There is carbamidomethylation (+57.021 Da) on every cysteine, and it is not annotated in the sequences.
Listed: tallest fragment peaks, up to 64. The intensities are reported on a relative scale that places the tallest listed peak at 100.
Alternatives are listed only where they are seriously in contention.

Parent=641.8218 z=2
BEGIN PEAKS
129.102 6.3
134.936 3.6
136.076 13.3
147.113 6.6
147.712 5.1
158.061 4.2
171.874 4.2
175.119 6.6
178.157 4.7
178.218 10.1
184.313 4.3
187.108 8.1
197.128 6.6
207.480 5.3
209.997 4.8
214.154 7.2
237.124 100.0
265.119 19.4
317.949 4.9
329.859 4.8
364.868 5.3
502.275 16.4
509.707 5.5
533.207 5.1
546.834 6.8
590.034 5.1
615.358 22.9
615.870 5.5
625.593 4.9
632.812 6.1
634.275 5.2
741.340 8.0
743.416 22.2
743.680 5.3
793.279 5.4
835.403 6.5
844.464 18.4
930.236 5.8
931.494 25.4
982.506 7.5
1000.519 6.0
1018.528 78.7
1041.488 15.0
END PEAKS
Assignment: TYSSTQLNNVR
Confidence in the match: very high, 99%
PTMs: none
Chemical formula: C53H87N17O20
Bonds covered: 7 of 10
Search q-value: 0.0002
Protein: VWFA domain-containing protein (Fjoh_2058, A5FI82)
Position in protein: 520-530
Taxon: Flavobacterium johnsoniae
Order taken from the database: T1-Y2, N8-V10
Matched peaks:
- 136.076: Imm-Y
- 175.119: y1
- 237.124: a2
- 265.119: b2
- 502.275: y4
- 615.358: y5
- 632.812: precursor-H2O^2+
- 743.416: y6
- 844.464: y7
- 931.494: y8
- 1000.519: y9-H2O
- 1018.528: y9

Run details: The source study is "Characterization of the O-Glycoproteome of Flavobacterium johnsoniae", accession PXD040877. The origin of the sample is Flavobacterium johnsoniae UW101. Experimental condition: strain: UW101; extract: SDS-PAGE gel bands, trypsin digest. The peptides result from digestion with trypsin. The instrument used was Orbitrap Fusion Lumos.